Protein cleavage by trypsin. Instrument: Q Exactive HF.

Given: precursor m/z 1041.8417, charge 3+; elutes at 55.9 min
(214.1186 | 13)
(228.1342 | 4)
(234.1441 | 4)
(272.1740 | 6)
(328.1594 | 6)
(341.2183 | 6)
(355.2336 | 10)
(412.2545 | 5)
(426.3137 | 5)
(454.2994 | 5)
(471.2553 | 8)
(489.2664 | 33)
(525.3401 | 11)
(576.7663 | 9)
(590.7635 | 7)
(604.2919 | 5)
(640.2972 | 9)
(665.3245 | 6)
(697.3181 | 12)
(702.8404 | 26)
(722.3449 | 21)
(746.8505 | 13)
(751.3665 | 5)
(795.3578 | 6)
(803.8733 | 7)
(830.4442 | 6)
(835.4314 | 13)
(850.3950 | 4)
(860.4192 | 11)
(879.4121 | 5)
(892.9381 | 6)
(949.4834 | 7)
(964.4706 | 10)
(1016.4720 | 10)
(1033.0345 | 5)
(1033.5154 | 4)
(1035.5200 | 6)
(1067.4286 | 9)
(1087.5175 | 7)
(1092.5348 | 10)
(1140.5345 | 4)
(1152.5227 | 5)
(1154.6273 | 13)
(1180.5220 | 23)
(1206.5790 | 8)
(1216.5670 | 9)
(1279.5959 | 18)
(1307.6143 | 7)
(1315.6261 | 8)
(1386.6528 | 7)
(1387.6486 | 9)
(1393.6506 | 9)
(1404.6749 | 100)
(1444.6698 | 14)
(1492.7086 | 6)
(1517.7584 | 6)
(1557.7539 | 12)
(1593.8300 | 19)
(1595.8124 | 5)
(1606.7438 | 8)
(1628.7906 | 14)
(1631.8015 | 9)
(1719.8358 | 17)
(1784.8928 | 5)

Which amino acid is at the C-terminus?
Lysine, written K.

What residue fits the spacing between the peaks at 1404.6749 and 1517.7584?
A residue mass of 113.0841, that of leucine or isoleucine (L/I), matches the observed gap of 113.0835.

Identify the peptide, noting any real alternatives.
WIGPHGSDC(cam)GIVNVNIPTNGAEIGGAFGGEK
Reliability: 0.98

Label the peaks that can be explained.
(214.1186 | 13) [VN internal]
(228.1342 | 4) [NI internal]
(234.1441 | 4) [?]
(272.1740 | 6) [a2]
(328.1594 | 6) [NVN internal]
(341.2183 | 6) [?]
(355.2336 | 10) [?]
(412.2545 | 5) [?]
(426.3137 | 5) [?]
(454.2994 | 5) [?]
(471.2553 | 8) [?]
(489.2664 | 33) [?]
(525.3401 | 11) [?]
(576.7663 | 9) [?]
(590.7635 | 7) [b11^2+]
(604.2919 | 5) [?]
(640.2972 | 9) [b12^2+]
(665.3245 | 6) [y7]
(697.3181 | 12) [b13^2+]
(702.8404 | 26) [y15^2+]
(722.3449 | 21) [y8]
(746.8505 | 13) [b14^2+]
(751.3665 | 5) [?]
(795.3578 | 6) [b15-17^2+]
(803.8733 | 7) [b15^2+]
(830.4442 | 6) [?]
(835.4314 | 13) [y9]
(850.3950 | 4) [b8]
(860.4192 | 11) [b16^2+]
(879.4121 | 5) [?]
(892.9381 | 6) [?]
(949.4834 | 7) [?]
(964.4706 | 10) [y10]
(1016.4720 | 10) [b19^2+]
(1033.0345 | 5) [?]
(1033.5154 | 4) [?]
(1035.5200 | 6) [y11]
(1067.4286 | 9) [b10]
(1087.5175 | 7) [?]
(1092.5348 | 10) [y12]
(1140.5345 | 4) [?]
(1152.5227 | 5) [a11]
(1154.6273 | 13) [?]
(1180.5220 | 23) [b11]
(1206.5790 | 8) [y13]
(1216.5670 | 9) [?]
(1279.5959 | 18) [b12]
(1307.6143 | 7) [y14]
(1315.6261 | 8) [?]
(1386.6528 | 7) [y15-18]
(1387.6486 | 9) [y15-17]
(1393.6506 | 9) [b13]
(1404.6749 | 100) [y15]
(1444.6698 | 14) [?]
(1492.7086 | 6) [b14]
(1517.7584 | 6) [y16]
(1557.7539 | 12) [?]
(1593.8300 | 19) [?]
(1595.8124 | 5) [?]
(1606.7438 | 8) [b15]
(1628.7906 | 14) [?]
(1631.8015 | 9) [y17]
(1719.8358 | 17) [b16]
(1784.8928 | 5) [?]

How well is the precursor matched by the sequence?
The mass error is +4.9 ppm, as the calculated m/z is 1041.8366.

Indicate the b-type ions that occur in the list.
b8, b10, b11, b12, b13, b14, b15, b16 and b19.